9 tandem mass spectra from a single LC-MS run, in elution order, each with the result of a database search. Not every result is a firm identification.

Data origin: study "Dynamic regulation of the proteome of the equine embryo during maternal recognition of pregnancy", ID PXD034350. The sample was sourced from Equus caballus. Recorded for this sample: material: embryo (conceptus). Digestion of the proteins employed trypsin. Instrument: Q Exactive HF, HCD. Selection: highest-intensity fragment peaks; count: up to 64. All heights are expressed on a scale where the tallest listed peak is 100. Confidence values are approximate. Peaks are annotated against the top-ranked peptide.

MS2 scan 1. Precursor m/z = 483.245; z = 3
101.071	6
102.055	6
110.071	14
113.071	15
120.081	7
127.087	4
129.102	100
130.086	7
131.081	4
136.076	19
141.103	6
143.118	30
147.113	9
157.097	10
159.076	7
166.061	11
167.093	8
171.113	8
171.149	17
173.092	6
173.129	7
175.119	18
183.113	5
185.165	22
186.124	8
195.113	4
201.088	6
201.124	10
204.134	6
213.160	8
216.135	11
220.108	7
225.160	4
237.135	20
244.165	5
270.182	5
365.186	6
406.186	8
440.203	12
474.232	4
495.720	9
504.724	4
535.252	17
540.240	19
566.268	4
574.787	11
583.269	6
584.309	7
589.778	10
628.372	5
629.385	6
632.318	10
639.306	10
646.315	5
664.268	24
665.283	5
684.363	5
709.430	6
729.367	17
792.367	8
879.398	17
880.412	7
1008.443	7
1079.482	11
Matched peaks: 175.119 (y1 +R), 406.186 (y3 +AC(cam)), 664.268 (y5 +EE), 792.367 (y6 +K), 879.398 (y7 +S), 440.203 (y7^2+), 1008.443 (y8 +E), 504.724 (y8^2+), 1079.482 (y9 +A), 540.240 (y9^2+), 589.778 (y10^2+ +V), 646.315 (y11^2+ +I), 157.097 (b2 +GV), 270.182 (b3 +I), 495.720 (y8-H2O^2+), 129.102 (a2), 102.055 (imm E)
Peptide call: GVIVAESKEEAC(cam)R [high]
Calculated monoisotopic mass: 1446.7137 Da
Share of listed intensity explained: 39%
Residues the ladder does not order: G1-V2, A11-C12

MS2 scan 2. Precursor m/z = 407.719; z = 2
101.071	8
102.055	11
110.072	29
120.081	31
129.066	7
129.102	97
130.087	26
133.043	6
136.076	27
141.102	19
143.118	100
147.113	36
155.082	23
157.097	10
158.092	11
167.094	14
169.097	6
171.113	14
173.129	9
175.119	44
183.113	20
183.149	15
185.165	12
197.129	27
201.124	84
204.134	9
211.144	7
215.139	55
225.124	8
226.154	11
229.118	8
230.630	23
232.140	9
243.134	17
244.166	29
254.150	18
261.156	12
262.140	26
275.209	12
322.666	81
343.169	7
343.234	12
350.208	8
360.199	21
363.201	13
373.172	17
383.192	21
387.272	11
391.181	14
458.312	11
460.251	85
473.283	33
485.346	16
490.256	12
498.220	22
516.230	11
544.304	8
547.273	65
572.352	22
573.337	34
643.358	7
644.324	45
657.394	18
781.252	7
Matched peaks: 147.113 (y1 +K), 262.140 (y2 +D), 391.181 (y3 +E), 490.256 (y4 +V), 547.273 (y5 +G), 644.324 (y6 +P), 322.666 (y6^2+), 171.113 (b2 +GI), 129.102 (y1-H2O), 130.087 (y1-NH3), 373.172 (y3-H2O), 143.118 (a2), 254.150 (int. PGV), 383.192 (int. PGVE), 498.220 (int. PGVED), 102.055 (imm E)
Peptide call: GIPGVEDK [high]
Calculated monoisotopic mass: 813.4232 Da
Share of listed intensity explained: 39%
Residues the ladder does not order: G1-I2

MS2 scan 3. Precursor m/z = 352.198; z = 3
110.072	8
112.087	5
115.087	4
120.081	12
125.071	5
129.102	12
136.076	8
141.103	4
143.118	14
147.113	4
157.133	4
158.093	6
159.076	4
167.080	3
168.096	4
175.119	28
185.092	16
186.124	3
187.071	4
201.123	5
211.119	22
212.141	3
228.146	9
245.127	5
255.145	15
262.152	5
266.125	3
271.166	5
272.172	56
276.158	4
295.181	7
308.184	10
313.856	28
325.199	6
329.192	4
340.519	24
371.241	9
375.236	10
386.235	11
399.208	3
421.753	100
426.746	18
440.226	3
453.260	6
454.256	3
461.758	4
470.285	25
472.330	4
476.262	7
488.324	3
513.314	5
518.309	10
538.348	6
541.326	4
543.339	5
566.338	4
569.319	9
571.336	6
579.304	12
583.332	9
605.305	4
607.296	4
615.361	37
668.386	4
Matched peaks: 175.119 (y1 +R), 272.172 (y2 +P), 371.241 (y3 +V), 186.124 (y3^2+), 518.309 (y4 +F), 615.361 (y5 +P), 308.184 (y5^2+), 386.235 (y6^2+ +R), 421.753 (y7^2+ +A), 470.285 (y8^2+ +P), 313.856 (y8^3+), 440.226 (b4), 158.093 (y1-NH3), 255.145 (y2-NH3), 185.092 (a2), 228.146 (int. AR), 245.127 (int. PF), 325.199 (int. PAR), 569.319 (int. PARPF), 668.386 (int. PARPFV), 112.087 (imm R-NH3), 120.081 (imm F)
Peptide call: DPARPFVPR [high]
Calculated monoisotopic mass: 1053.5720 Da
Share of listed intensity explained: 60%
Residues the ladder does not order: none

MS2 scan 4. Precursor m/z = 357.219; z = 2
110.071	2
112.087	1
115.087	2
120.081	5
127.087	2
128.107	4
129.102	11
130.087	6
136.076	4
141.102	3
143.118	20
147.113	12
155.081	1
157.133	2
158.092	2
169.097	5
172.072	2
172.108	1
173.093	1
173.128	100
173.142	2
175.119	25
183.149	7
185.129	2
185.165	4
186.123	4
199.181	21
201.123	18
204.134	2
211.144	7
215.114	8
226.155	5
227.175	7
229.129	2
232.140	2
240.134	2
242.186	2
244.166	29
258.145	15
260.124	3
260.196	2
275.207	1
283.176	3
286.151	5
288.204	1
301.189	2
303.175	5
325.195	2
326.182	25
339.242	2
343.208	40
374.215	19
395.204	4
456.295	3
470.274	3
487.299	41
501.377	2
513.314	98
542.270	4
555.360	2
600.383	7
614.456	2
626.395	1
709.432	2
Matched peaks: 175.119 (y1 +R), 343.208 (y3 +PA), 456.295 (y4 +I), 513.314 (y5 +G), 626.395 (y6 +L), 201.123 (b2 +SL), 258.145 (b3 +G), 158.092 (y1-NH3), 229.129 (y2-NH3), 326.182 (y3-NH3), 240.134 (b3-H2O), 173.128 (a2), 141.102 (int. PA-CO), 169.097 (int. PA), 183.149 (int. IP-CO), 211.144 (int. IP), 112.087 (imm R-NH3)
Peptide call: SLGIPAR [fairly high]
Calculated monoisotopic mass: 712.4232 Da
Share of listed intensity explained: 56%
Residues the ladder does not order: P5-A6

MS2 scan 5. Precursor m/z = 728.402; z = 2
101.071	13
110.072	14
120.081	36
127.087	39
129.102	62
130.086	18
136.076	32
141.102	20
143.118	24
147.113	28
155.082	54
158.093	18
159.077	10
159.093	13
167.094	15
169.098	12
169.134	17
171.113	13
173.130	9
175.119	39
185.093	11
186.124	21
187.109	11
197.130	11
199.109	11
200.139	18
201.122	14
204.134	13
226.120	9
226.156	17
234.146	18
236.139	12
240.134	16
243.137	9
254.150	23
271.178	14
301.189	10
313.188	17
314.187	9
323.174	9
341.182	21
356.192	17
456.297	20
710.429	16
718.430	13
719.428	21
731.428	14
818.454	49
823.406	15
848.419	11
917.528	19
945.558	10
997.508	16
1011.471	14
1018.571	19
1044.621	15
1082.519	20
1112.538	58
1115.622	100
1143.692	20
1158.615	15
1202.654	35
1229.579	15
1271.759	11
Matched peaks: 175.119 (y1 +R), 456.297 (y4 +PLA), 731.428 (y6 +FQ), 818.454 (y7 +S), 917.528 (y8 +V), 1018.571 (y9 +T), 1115.622 (y10 +P), 1202.654 (y11 +S), 155.082 (b2 +GP), 254.150 (b3 +V), 341.182 (b4 +S), 158.093 (y1-NH3), 236.139 (b3-H2O), 323.174 (b4-H2O), 127.087 (a2), 226.156 (a3), 313.188 (a4), 101.071 (imm Q), 120.081 (imm F)
Peptide call: GPVSPTVSFQPLAR [high]
Calculated monoisotopic mass: 1454.7882 Da
Share of listed intensity explained: 42%
Residues the ladder does not order: G1-P2, F9-Q10, P11-A13

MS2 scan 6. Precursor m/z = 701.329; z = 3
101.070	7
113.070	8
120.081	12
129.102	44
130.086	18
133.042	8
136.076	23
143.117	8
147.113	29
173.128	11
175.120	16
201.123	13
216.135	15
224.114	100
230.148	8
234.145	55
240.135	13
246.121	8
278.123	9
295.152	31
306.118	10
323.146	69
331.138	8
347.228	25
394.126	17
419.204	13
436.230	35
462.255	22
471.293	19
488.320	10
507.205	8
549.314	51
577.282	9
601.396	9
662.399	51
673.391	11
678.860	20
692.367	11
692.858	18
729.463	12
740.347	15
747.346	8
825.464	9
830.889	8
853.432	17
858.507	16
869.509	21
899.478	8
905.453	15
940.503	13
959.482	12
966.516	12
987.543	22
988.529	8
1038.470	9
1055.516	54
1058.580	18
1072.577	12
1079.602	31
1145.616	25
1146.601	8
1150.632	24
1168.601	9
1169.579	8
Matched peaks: 147.113 (y1 +K), 673.391 (y6), 869.509 (y8 +PV), 129.102 (y1-H2O), 130.086 (y1-NH3), 246.121 (a2), 101.070 (imm Q), 133.042 (imm C(cam))
Peptide call: SWC(cam)PDC(cam)VQAEPVVQEGLK [low]

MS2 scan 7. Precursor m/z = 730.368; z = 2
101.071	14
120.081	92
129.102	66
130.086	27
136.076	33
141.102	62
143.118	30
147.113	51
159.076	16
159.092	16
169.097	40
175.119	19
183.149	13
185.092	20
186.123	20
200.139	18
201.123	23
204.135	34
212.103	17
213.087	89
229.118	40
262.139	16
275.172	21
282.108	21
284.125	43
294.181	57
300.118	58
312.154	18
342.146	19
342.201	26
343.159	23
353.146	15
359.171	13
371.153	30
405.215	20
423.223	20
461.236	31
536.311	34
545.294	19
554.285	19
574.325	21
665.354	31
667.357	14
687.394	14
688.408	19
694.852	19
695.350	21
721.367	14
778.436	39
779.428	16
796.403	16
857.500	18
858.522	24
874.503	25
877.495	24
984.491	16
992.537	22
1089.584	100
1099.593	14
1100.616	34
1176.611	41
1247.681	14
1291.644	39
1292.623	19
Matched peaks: 147.113 (y1 +K), 294.181 (y2 +F), 423.223 (y3 +E), 536.311 (y4 +I), 665.354 (y5 +E), 778.436 (y6 +L), 877.495 (y7 +V), 992.537 (y8 +D), 1089.584 (y9 +P), 545.294 (y9^2+), 1176.611 (y10 +S), 1291.644 (y11 +D), 694.852 (y12^2+ +P), 169.097 (b2 +AP), 284.125 (b3 +D), 371.153 (b4 +S), 129.102 (y1-H2O), 130.086 (y1-NH3), 405.215 (y3-H2O), 353.146 (b4-H2O), 141.102 (a2), 343.159 (a4), 721.367 (prec-H2O^2+), 185.092 (int. SP), 213.087 (int. PD), 282.108 (int. PDS-H2O), 300.118 (int. PDS), 312.154 (int. PDV), 342.201 (int. VLE), 554.285 (int. PDVLE), 120.081 (imm F), 695.350 (y12^2+ isotope)
Peptide call: APDSPDVLEIEFK [high]
Calculated monoisotopic mass: 1458.7242 Da
Share of listed intensity explained: 65%
Residues the ladder does not order: none

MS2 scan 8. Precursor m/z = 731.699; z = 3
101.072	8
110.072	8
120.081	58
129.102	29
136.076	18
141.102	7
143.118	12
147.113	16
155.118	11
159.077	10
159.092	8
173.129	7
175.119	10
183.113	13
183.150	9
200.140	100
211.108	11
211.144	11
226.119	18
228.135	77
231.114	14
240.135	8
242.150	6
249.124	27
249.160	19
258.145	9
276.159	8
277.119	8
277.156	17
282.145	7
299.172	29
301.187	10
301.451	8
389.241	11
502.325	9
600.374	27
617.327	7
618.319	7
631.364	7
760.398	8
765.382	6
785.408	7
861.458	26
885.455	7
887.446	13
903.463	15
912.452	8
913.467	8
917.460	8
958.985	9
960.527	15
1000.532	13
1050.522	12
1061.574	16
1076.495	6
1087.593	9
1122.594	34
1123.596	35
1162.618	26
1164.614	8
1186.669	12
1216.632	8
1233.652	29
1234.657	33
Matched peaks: 147.113 (y1 +K), 600.374 (y5), 887.446 (y8 +GDD), 1000.532 (y9 +L), 785.408 (y14^2+), 885.455 (y16^2+ +SL), 958.985 (y17^2+ +F), 277.119 (b2 +EF), 129.102 (y1-H2O), 1076.495 (b9-H2O), 249.124 (a2), 110.072 (imm H), 120.081 (imm F)
Peptide call: EFFSLFDHAVLGDDPEVKK [fairly high]
Calculated monoisotopic mass: 2192.0790 Da
Share of listed intensity explained: 22%
Residues the ladder does not order: E1-F2, S4-L5, F6-V10, G12-D14, P15-K18

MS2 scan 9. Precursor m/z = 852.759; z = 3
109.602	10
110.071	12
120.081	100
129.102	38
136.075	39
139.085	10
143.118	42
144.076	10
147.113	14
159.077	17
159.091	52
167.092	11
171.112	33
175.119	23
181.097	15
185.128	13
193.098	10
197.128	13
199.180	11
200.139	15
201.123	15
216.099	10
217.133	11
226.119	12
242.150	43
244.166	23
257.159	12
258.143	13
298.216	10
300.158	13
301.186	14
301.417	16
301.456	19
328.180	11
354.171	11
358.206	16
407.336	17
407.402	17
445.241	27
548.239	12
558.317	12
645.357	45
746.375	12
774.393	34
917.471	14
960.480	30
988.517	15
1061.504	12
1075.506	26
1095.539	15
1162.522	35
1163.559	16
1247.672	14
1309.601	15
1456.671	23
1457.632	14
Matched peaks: 147.113 (y1 +K), 244.166 (y2 +P), 301.186 (y3 +G), 358.206 (y4 +G), 445.241 (y5 +S), 558.317 (y6 +L), 645.357 (y7 +S), 774.393 (y8 +E), 960.480 (y9 +W), 1075.506 (y10 +D), 1162.522 (y11 +S), 1309.601 (y12 +F), 1456.671 (y13 +F), 171.112 (b2 +GI), 242.150 (b3 +A), 1247.672 (b12), 129.102 (y1-H2O), 143.118 (a2), 185.128 (int. IA), 201.123 (int. TV), 258.143 (int. TVG), 120.081 (imm F), 136.075 (imm Y), 159.091 (imm W)
Peptide call: GIALDPTVGYLFFSDWESLSGGPK [high]
Calculated monoisotopic mass: 2555.2584 Da
Share of listed intensity explained: 63%
Residues the ladder does not order: G1-I2, L4-L11